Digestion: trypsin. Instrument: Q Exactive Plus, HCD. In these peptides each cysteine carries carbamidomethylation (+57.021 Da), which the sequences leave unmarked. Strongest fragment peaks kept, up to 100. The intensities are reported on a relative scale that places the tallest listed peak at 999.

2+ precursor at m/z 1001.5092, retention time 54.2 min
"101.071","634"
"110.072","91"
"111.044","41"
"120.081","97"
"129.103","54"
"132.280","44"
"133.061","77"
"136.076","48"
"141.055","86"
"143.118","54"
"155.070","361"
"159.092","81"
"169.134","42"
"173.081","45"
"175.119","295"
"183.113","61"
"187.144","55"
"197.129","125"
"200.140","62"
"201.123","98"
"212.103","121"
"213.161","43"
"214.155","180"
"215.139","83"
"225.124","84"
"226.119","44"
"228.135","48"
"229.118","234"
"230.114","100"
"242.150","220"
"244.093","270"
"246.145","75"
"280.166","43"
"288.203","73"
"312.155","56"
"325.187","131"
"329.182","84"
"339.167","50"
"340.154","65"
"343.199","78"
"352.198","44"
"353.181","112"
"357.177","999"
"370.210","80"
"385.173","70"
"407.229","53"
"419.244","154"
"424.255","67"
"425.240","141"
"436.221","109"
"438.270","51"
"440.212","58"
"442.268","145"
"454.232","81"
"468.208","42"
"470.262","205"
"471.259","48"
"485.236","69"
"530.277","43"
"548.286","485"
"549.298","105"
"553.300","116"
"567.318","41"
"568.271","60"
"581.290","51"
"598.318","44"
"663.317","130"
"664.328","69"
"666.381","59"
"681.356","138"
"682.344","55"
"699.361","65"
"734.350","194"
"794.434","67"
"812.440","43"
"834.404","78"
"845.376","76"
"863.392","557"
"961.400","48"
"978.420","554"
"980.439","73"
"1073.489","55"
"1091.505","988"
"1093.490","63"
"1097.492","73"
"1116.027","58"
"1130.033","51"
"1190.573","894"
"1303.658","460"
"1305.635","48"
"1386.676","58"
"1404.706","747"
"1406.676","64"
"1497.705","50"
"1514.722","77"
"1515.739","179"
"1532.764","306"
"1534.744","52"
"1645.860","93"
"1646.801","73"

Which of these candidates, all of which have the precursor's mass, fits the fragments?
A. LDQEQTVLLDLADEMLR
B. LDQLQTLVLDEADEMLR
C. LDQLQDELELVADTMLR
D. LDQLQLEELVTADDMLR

Answer B: LDQLQTLVLDEADEMLR. b and y ions with a match: 9 for A, 19 for B, 10 for C and 10 for D.

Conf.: 99%
Labelled peaks: imm Q 101.071 | y1 175.119 | int. TL-CO 187.144 | int. TL-H2O 197.129 | a2 201.123 | int. QT-H2O 212.103 | int. LV 213.161 | int. QL-CO 214.155 | int. TL 215.139 | b2 229.118 | int. QT 230.114 | int. QL 242.150 | int. DQ 244.093 | y2 288.203 | int. LQT-H2O 325.187 | a3 329.182 | b3-H2O 339.167 | b3-NH3 340.154 | int. LQT 343.199 | b3 357.177 | int. QLQ 370.210 | y3 419.244 | a4 442.268 | b4 470.262 | int. QLQT 471.259 | int. DQLQ 485.236 | y4-H2O 530.277 | y4 548.286 | b5-NH3 581.290 | b5 598.318 | y5 663.317 | b6-H2O 681.356 | b6-NH3 682.344 | b6 699.361 | y6 734.350 | b7-H2O 794.434 | y7-H2O 845.376 | y7 863.392 | y8-NH3 961.400 | y8 978.420 | y9-H2O 1073.489 | y9 1091.505 | y10 1190.573 | y11 1303.658 | y12 1404.706 | y13-NH3 1515.739 | y13 1532.764 | y14 1645.860